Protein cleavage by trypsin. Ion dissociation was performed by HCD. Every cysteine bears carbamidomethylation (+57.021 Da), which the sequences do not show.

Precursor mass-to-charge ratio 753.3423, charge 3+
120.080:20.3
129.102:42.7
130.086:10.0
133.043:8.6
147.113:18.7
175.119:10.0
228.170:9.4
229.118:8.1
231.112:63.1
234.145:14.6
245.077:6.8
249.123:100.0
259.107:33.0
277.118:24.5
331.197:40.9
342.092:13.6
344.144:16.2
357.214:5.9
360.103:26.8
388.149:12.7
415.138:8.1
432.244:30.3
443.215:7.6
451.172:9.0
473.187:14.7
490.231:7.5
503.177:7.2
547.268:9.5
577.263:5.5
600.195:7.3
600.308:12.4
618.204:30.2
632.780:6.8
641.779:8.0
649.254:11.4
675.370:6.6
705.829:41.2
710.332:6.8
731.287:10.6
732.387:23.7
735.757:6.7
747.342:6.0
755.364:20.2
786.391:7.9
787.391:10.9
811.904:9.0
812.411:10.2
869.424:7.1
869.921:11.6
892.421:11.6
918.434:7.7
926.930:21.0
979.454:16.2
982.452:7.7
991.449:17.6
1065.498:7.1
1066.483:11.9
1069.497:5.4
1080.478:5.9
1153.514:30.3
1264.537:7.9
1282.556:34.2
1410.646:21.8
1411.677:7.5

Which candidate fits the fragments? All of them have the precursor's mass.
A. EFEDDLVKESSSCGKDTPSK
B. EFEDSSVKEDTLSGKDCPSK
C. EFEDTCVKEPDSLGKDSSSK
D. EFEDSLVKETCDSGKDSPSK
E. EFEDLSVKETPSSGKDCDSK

Result: A, EFEDDLVKESSSCGKDTPSK.

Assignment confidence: firm, 99%
Fragment annotation: y1 +K at 147.113 | y2 +S at 234.145 | y3 +P at 331.197 | y4 +T at 432.244 | y5 +D at 547.268 | y6 +K at 675.370 | y7 +G at 732.387 | y8 +C at 892.421 | y9 +S at 979.454 | y9++ at 490.231 | y10 +S at 1066.483 | y11 +S at 1153.514 | y11++ at 577.263 | y12 +E at 1282.556 | y12++ at 641.779 | y13 +K at 1410.646 | y13++ at 705.829 | y14++ +V at 755.364 | y15++ +L at 811.904 | y16++ +D at 869.424 | y17++ +D at 926.930 | y18++ +E at 991.449 | y19+++ +F at 710.332 | b2 +EF at 277.118 | y1-H2O at 129.102 | y1-NH3 at 130.086 | y12-H2O at 1264.537 | y12-H2O++ at 632.780 | y18-H2O++ at 982.452 | b2-H2O at 259.107 | b3-H2O at 388.149 | b4-H2O at 503.177 | b5-H2O at 618.204 | b6-H2O at 731.287 | a2 at 249.123 | parent-H2O+++ at 747.342 | int(VK) at 228.170 | int(DL) at 229.118 | int(ED) at 245.077 | int(EDD-H2O) at 342.092 | int(DDL) at 344.144 | int(VKE) at 357.214 | int(EDD) at 360.103 | int(DDLV) at 443.215 | int(EDDL) at 473.187 | Imm-F at 120.080 | Imm-C(cam) at 133.043 | y15++ M+1 at 812.411 | y16++ M+1 at 869.921